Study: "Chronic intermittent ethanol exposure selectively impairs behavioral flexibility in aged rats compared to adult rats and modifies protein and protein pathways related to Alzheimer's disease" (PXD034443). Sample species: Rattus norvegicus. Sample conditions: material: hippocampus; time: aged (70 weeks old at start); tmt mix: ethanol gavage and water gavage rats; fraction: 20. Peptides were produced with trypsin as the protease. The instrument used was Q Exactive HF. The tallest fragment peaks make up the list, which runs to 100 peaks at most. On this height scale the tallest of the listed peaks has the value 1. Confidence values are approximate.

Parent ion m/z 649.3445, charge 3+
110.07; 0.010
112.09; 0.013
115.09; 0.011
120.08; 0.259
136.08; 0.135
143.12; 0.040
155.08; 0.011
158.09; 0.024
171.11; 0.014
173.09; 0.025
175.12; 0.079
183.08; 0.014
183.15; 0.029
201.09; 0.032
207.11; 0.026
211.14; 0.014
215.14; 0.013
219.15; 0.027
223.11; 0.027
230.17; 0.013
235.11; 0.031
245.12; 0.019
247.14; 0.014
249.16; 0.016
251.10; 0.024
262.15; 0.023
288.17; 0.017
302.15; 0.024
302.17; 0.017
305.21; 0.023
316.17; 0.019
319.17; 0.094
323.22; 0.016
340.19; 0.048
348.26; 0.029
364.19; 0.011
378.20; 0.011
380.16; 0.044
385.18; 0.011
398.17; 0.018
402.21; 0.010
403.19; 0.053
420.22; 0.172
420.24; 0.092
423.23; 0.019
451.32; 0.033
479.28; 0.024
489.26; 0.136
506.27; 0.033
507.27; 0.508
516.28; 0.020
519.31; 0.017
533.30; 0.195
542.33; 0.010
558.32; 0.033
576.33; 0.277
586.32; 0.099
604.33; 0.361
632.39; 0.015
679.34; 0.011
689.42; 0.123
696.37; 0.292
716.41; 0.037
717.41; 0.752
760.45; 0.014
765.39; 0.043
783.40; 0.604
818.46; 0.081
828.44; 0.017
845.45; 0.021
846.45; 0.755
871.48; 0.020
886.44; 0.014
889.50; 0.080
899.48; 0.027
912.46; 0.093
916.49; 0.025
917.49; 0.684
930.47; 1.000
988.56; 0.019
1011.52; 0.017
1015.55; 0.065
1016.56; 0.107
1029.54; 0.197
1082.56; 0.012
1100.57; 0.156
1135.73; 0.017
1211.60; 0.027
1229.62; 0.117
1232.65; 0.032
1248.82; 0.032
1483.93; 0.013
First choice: [TMTpro]-DSPIEAVFSYLTGSR
Match confidence: 99%
Modifications: a TMTpro tag on the N-terminus; Chemical formula: C81[13C]7H137N19[15N]2O28; Monoisotopic mass: 1945.0117 Da; Precursor error: -0.0 ppm; Share of listed intensity explained: 94%; From protein: Nuclear pore complex protein Nup98-Nup96 (Nup98, P49793); Protein positions: 1327-1341; Organism: Rattus norvegicus; Residues the ladder does not order: none
Interpreted peaks: 112.09 imm(R-NH3), 120.08 imm(F), 136.08 imm(Y), 143.12 internal-AV-CO, 158.09 y1-NH3, 171.11 internal-AV, 173.09 internal-EA-CO, 175.12 y1, 183.08 internal-EA-H2O, 183.15 internal-PI-CO, 201.09 internal-EA, 207.11 internal-FS-CO, 211.14 internal-PI, 215.14 internal-LT, 219.15 internal-VF-CO, 223.11 internal-SY-CO, 235.11 internal-FS, 245.12 y2-NH3, 247.14 internal-VF, 251.10 internal-SY, 262.15 y2, 302.15 y3-NH3, 305.21 cleaved tag, 319.17 y3, 340.19 internal-PIE, 364.19 internal-SYL, 378.20 internal-YLT, 380.16 internal-FSY-H2O, 398.17 internal-FSY, 402.21 y4-H2O, 403.19 y4-NH3, 420.22 y4, 420.24 b1, 479.28 a2, 489.26 b2-H2O, 506.27 y9-H2O++, 507.27 b2, 516.28 y5-NH3, 533.30 y5, 576.33 a3, 586.32 b3-H2O, 604.33 b3, 679.34 y6-NH3, 689.42 a4, 696.37 y6, 717.41 b4, 765.39 y7-H2O, 783.40 y7, 818.46 a5, 828.44 b5-H2O, 846.45 b5, 889.50 a6, 899.48 b6-H2O, 912.46 y8-H2O, 917.49 b6, 930.47 y8, 988.56 a7, 1011.52 y9-H2O, 1016.56 b7, 1029.54 y9, 1082.56 y10-H2O, 1100.57 y10, 1211.60 y11-H2O, 1229.62 y11, 1232.65 b9-H2O